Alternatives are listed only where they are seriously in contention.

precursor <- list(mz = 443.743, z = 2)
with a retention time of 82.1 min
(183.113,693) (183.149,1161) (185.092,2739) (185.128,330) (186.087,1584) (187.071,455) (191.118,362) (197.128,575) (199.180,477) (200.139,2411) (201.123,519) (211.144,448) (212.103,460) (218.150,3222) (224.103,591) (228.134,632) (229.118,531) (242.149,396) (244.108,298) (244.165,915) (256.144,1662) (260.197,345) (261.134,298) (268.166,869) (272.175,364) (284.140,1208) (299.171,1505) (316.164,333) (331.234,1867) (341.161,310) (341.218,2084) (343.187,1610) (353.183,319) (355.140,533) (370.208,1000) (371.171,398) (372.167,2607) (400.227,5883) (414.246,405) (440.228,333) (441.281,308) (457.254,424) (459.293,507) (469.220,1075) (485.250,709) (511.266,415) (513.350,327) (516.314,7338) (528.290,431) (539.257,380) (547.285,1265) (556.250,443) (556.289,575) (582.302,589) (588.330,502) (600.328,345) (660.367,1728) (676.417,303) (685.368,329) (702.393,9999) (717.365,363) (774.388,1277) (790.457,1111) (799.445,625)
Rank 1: SPWGQLAK (near certain)
Elemental formula: C41H63N11O11
Intensity explained: 69%
Bonds covered: 6 of 7
Observed mass: 885.471 Da
Ion assignments:
218.15 y2
331.23 y3
459.29 y4
516.31 y5
702.39 y6
799.45 y7
400.23 y7 2+
185.09 b2
371.17 b3
556.25 b5
200.14 y2-H2O
201.12 y2-NH3
441.28 y4-H2O
685.37 y6-NH3
343.19 y6-NH3 2+
185.13 int. LA
186.09 int. GQ
242.15 int. QL
244.11 int. WG
256.14 int. PW-CO
284.14 int. PW
299.17 int. GQL
341.16 int. PWG
370.21 int. GQLA
372.17 int. WGQ
469.22 int. PWGQ
485.25 int. WGQL
582.30 int. PWGQL

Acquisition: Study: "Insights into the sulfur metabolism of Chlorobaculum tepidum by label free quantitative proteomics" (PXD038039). Source organism: Chlorobaculum tepidum TLS. Experimental condition: material: whole cell lysate; time: 40 hours post incubation. The digestion used trypsin. Precursors were fragmented using HCD.